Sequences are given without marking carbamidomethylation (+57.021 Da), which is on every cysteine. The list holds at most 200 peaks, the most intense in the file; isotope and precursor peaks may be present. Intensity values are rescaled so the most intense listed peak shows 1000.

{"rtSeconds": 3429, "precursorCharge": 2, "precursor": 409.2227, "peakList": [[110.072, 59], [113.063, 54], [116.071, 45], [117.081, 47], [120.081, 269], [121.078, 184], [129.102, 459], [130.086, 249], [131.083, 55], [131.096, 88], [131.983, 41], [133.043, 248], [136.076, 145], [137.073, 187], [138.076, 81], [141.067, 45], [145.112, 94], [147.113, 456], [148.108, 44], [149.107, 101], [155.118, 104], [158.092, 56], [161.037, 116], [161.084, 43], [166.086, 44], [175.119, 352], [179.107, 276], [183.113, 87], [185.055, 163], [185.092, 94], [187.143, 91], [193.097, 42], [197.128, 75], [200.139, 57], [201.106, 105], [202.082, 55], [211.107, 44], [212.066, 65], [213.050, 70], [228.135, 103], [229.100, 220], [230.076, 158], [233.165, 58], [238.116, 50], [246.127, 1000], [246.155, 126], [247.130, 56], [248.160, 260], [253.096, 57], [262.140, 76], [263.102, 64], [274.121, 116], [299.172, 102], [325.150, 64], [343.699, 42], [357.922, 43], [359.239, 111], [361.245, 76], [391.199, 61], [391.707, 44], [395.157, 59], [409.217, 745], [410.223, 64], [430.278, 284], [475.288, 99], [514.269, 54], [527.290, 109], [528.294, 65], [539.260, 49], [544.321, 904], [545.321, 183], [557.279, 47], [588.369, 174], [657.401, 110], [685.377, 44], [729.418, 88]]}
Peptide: CLNALAR
Match confidence: confident, 99%
Other candidates: -
Elemental formula: C33H60N12O10S | Theoretical neutral mass: 816.4276 Da | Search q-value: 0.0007 | Precursor neutral mass: 816.431 Da | Stretches of unproven order: none
Assigned peaks:
- 246.127: a2
- 544.321: y5
- 175.119: y1
- 430.278: y4
- 133.043: a1
- 545.321: y5 13C
- 246.155: y2
- 274.121: b2
- 359.239: y3
- 657.401: y6
- 527.290: y5-NH3
- 299.172: int(LNA)
- 528.294: y5-NH3 13C
- 247.130: a2 13C
- 158.092: y1-NH3

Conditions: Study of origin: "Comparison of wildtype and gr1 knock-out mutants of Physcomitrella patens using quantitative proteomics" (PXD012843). The sample material stems from Physcomitrium patens. Experimental condition: material: protonema; treatment: high light; time: 1 h; mixed genotypes: wild type background (plastid roGFP2 sensor line) and gr1 knockout. Digested with trypsin. The mass spectrometer used was Q Exactive, with HCD as the fragmentation method.